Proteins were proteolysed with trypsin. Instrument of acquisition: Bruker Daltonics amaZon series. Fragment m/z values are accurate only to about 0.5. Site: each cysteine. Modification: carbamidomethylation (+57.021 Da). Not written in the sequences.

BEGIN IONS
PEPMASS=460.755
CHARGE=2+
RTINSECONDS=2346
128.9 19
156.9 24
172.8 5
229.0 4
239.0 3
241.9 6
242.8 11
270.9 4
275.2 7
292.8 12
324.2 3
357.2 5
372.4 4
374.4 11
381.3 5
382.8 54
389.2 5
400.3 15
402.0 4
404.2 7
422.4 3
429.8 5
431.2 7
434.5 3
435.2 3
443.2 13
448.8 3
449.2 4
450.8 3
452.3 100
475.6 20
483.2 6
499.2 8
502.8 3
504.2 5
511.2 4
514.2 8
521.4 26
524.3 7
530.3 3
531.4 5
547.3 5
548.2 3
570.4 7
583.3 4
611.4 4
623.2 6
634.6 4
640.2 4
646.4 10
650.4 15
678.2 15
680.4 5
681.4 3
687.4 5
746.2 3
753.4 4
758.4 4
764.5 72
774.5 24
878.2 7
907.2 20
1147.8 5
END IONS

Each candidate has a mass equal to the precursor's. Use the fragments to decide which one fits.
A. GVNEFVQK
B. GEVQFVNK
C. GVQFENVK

GVNEFVQK, choice A. Tally of matched b and y ions: 12 for A, 1 for B and 4 for C.

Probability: 99%
What each peak is: y2+ at 275.2, y3-NH3+ at 357.2, y3+ at 374.4, y6++ at 382.8, b4+ at 400.3, y4+ at 521.4, b5-NH3+ at 530.3, b5+ at 547.3, b6+ at 646.4, y5+ at 650.4, y6+ at 764.5, b7+ at 774.5